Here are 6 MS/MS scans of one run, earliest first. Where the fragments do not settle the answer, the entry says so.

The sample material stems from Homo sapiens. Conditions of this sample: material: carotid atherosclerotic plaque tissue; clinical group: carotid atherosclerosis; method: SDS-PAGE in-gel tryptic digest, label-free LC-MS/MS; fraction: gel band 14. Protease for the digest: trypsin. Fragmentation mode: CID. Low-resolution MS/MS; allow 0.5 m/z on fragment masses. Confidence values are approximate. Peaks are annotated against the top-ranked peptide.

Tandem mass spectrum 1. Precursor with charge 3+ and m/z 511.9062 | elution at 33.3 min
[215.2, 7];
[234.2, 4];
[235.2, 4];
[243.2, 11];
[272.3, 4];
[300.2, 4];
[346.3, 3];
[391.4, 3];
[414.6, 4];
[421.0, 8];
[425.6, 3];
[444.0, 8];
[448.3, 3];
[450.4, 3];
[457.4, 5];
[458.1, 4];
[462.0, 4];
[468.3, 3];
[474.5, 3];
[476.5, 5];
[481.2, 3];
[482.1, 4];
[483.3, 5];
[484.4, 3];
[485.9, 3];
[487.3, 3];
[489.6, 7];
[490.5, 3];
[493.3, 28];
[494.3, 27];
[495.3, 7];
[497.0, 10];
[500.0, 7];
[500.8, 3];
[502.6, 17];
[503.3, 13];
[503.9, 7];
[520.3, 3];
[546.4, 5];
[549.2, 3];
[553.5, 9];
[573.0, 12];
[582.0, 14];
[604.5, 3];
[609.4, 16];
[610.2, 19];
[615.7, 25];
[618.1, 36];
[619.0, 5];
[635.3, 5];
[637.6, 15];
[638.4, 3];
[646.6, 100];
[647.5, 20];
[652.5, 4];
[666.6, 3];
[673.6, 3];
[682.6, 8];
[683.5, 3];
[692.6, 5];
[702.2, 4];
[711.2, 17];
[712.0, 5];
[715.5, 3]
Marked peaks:
  520.3 y4
  635.3 y5 +D
  553.5 y10(2+)
  618.1 y11(2+) +E
  711.2 y12(2+) +E[Carbamidomethyl]
  300.2 b2 +LE[Carbamidomethyl]
  615.7 b11(2+)
  503.3 y4-NH3
Suggested sequence: LE[Carbamidomethyl]EAEKAADESER (20%) or LEE[Carbamidomethyl]AEKAADESER (15%) or LEEAE[Carbamidomethyl]KAADESER (15%) or [Carbamidomethyl]-LEEAEKAADESER (10%) or something unlisted (40%)
Positional isomers that this scan does not fully resolve.
Neutral mass: 1532.697 Da

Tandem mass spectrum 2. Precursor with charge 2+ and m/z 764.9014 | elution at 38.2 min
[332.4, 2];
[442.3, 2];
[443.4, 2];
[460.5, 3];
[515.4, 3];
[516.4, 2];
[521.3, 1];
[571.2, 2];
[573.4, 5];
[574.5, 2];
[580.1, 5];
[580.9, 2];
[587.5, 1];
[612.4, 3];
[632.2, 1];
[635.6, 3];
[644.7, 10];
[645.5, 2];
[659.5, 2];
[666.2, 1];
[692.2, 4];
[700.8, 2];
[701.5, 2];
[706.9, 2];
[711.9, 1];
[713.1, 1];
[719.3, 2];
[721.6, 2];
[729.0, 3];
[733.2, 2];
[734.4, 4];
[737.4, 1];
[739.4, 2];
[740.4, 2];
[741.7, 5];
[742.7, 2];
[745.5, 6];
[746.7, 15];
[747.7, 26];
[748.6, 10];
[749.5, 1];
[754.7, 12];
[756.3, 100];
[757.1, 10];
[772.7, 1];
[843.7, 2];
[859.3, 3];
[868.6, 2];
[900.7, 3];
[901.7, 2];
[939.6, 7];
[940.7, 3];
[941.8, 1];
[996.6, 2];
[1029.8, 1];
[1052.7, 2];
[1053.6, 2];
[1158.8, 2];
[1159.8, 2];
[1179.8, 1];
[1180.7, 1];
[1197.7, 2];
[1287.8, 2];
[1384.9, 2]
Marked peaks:
  332.4 y2 +K[Carbamidomethyl]K
  460.5 y3 +Q
  573.4 y4 +L
  900.7 y7 +QQA
  515.4 y8(2+) +E
  1158.8 y9 +E
  580.1 y9(2+)
  754.7 y6-H2O
  635.6 y10-H2O(2+)
  612.4 b5-NH3
  868.6 b7-NH3
  939.6 b8-NH3
  1052.7 b9-NH3
  644.7 y5 or y10(2+)
  756.3 precursor-H2O(2+)
  574.5 y4 iso1
  940.7 b8-NH3 iso1
  1053.6 b9-NH3 iso1
  1159.8 y9 iso1
Suggested sequence: QLEEEQQALQK[Carbamidomethyl]K (70%) or something unlisted (30%)
Neutral mass: 1527.788 Da

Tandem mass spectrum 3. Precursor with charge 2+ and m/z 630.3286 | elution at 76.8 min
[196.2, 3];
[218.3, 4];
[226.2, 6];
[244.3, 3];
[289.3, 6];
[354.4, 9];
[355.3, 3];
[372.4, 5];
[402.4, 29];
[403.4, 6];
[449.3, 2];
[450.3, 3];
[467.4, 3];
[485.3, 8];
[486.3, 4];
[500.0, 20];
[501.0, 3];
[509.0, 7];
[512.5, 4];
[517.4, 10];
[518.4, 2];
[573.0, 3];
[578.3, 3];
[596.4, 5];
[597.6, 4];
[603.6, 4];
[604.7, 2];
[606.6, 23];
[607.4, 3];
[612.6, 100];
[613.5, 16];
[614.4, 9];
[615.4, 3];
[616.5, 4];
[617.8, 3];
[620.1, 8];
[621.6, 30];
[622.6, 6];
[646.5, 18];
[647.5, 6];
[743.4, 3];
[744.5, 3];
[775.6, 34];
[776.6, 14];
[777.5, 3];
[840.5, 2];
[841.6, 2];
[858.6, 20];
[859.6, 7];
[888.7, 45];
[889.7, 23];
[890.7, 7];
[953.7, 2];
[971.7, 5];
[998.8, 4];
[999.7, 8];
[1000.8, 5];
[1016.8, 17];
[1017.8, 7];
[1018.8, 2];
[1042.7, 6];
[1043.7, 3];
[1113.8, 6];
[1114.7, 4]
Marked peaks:
  218.3 y2 +AK
  289.3 y3 +A
  402.4 y4 +I
  517.4 y5 +D
  646.5 y6 +E
  775.6 y7 +E
  888.7 y8 +L
  1016.8 y9 +Q
  509.0 y9(2+)
  573.0 y10(2+) +K
  244.3 b2 +[Formyl]-SK
  372.4 b3 +Q
  485.3 b4 +L
  743.4 b6 +EE
  858.6 b7 +D
  971.7 b8 +I
  1042.7 b9 +A
  1113.8 b10 +A
  998.8 y9-H2O
  999.7 y9-NH3
  500.0 y9-H2O(2+)
  226.2 b2-H2O
  354.4 b3-H2O
  467.4 b4-H2O
  596.4 b5-H2O
  840.5 b7-H2O
  953.7 b8-H2O
  621.6 precursor-H2O(2+)
  403.4 y4 iso1
  518.4 y5 iso1
  647.5 y6 iso1
  776.6 y7 iso1
  859.6 b7 iso1
  889.7 y8 iso1
  1000.8 y9-NH3 iso1
  1017.8 y9 iso1
  1043.7 b9 iso1
  1114.7 b10 iso1
Suggested sequence: [Formyl]-SKQLEEDIAAK (55%) or S[Formyl]KQLEEDIAAK (25%) or SK[Formyl]QLEEDIAAK (5%)
Positional isomers that this scan does not fully resolve.
From protein: Isoform 6 of Tropomyosin alpha-1 chain (TPM1, P09493-6)
Neutral mass: 1258.643 Da

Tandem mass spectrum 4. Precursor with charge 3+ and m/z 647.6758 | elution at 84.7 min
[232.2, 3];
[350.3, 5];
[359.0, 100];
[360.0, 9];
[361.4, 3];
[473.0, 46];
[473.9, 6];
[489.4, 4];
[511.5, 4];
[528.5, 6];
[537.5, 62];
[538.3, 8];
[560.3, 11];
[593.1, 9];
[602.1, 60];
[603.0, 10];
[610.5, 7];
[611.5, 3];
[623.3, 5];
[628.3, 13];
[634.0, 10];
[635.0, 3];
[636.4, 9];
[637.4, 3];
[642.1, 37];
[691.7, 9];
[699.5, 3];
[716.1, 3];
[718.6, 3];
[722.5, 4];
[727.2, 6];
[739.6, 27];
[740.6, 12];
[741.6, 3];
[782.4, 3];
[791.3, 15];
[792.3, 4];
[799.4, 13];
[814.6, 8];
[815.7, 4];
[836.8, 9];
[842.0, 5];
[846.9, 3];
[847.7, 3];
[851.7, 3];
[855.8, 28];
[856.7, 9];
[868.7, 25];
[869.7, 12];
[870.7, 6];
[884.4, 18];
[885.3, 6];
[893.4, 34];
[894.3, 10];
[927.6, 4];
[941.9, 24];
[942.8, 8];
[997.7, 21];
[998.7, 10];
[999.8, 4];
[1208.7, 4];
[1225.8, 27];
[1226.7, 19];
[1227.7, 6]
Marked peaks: none made
Suggested sequence: unidentified
Neutral mass: 1940.006 Da

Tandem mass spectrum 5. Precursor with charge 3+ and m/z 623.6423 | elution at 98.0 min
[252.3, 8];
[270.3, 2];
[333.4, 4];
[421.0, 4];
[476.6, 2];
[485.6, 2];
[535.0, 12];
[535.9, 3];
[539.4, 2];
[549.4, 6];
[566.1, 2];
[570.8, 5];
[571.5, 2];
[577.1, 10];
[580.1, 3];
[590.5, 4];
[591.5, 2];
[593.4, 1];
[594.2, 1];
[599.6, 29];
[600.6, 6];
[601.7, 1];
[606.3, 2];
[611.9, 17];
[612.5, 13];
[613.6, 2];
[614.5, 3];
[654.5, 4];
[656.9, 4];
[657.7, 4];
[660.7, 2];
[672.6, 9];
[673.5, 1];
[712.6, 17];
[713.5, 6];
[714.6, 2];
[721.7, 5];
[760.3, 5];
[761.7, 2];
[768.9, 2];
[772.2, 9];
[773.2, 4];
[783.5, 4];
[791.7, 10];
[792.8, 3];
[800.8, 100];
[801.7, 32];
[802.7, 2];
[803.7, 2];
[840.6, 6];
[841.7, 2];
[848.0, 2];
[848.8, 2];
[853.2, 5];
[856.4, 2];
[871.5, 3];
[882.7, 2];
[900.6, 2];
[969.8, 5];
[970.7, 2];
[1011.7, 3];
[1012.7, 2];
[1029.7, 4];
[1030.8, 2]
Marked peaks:
  333.4 y3 +SVK
  549.4 y5 +SE
  712.6 y6 +Y
  840.6 y7 +K
  969.8 y8 +E
  485.6 y8(2+)
  535.0 y9(2+) +V
  599.6 y10(2+) +E
  721.7 y12(2+) +ED
  772.2 y13(2+) +T
  800.8 y14(2+) +G
  577.1 y15(3+) +K
  270.3 b2 +[Formyl]-LK
  672.6 b6
  900.6 b8 +EV
  1029.7 b9 +E
  791.7 y14-H2O(2+)
  654.5 b6-H2O
  783.5 b7-H2O
  673.5 b6 iso1
  713.5 y6 iso1
  841.7 y7 iso1
  970.7 y8 iso1
  1030.8 b9 iso1
Suggested sequence: [Formyl]-LKGTEDEVEKYSESVK (80%) or LK[Formyl]GTEDEVEKYSESVK (5%)
Positional isomers that this scan does not fully resolve.
From protein: Tropomyosin beta chain (TPM2, P07951)
Neutral mass: 1867.905 Da

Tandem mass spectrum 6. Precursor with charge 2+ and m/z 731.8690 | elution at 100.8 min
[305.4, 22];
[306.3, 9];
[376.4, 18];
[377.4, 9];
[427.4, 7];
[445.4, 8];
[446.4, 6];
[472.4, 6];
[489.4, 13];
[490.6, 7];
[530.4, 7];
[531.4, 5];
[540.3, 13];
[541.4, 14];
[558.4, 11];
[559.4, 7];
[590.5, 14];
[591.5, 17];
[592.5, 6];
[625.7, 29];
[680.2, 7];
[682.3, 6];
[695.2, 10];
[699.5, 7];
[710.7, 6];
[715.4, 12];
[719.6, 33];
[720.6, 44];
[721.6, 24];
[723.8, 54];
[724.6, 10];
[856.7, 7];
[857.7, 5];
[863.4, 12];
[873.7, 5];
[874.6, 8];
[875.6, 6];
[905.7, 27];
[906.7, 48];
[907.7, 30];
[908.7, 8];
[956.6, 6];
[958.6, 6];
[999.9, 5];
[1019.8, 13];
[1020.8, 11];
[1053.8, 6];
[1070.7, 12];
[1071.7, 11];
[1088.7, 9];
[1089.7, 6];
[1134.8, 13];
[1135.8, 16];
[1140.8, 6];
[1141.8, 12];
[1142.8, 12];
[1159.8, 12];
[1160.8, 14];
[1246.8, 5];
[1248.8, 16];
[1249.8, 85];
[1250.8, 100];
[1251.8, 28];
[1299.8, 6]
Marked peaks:
  305.4 y3 +SAK
  376.4 y4 +A
  489.4 y5 +L
  590.5 y6 +T
  719.6 y7 +E
  905.7 y8 +E[Carbamidomethyl]
  1248.8 y11 +DDL
  445.4 b4
  558.4 b5 +L
  873.7 b7 +E[Carbamidomethyl]E
  472.4 y5-NH3
  427.4 b4-H2O
  540.3 b5-H2O
  541.4 b5-NH3
  956.6 b8-H2O
  1140.8 b10-H2O
  1299.8 b12-NH3
  530.4 a5
Suggested sequence: TIDDLE[Carbamidomethyl]ETLASAK (85%) or TIDDLEE[Carbamidomethyl]TLASAK (5%)
Positional isomers that this scan does not fully resolve.
Modified residues: carbamidomethylation on E6
Share of listed intensity explained: 23%
Neutral mass: 1461.723 Da